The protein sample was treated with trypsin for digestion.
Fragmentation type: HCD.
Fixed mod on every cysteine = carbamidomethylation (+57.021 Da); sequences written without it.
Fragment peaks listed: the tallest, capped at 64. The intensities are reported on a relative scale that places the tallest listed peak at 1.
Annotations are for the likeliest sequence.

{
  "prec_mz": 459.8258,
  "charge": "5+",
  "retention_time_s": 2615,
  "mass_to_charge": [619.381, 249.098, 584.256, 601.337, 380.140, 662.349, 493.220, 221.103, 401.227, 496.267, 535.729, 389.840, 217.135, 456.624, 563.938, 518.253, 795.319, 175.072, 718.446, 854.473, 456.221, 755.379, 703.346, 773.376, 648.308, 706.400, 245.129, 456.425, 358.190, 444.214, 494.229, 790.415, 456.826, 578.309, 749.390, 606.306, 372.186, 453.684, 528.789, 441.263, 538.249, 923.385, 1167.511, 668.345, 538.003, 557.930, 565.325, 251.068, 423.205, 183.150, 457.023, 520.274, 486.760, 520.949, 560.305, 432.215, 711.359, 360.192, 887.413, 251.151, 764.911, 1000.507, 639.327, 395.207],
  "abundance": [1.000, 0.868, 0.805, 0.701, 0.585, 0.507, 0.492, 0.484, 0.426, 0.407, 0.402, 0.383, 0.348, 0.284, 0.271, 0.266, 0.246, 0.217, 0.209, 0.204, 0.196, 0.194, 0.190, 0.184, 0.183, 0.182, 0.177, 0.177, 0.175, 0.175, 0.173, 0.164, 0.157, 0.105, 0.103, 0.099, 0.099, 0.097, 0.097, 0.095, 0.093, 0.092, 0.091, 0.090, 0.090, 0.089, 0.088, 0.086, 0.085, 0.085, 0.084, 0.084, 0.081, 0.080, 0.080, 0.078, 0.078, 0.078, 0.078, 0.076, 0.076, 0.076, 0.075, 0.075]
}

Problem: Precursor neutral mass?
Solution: In daltons, 2294.093, from (m/z − 1.00728) × 5.

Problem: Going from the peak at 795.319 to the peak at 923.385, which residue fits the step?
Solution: The match is glutamine (Q): gap 128.066, residue mass 128.059.

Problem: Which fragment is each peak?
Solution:
  520.274 y4
  795.319 y6
  923.385 y7
  535.729 y8(2+)
  1167.511 y9
  584.256 y9(2+)
  389.840 y9(3+)
  648.308 y10(2+)
  518.253 y13(3+)
  563.938 y14(3+)
  639.327 y16(3+)
  249.098 b2
  380.140 b3
  493.220 b4
  606.306 b5
  372.186 b6(2+)
  887.413 b8
  444.214 b8(2+)
  1000.507 b9
  453.684 y7-NH3(2+)
  221.103 a2
  578.309 a5
  456.221 prec-H2O(5+)
  456.425 prec-NH3(5+)
  217.135 int PF-CO
  245.129 int PF
  251.151 int IH
  395.207 int IHSG
  456.624 prec-NH3(5+) iso1
  456.826 prec-NH3(5+) iso2
  457.023 prec-NH3(5+) iso3

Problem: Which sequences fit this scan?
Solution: [Gln->pyro-Glu]-QHMLIHSGIKPFQCDRCGK
Estimated confidence: 0.99
Other possibilities: n/a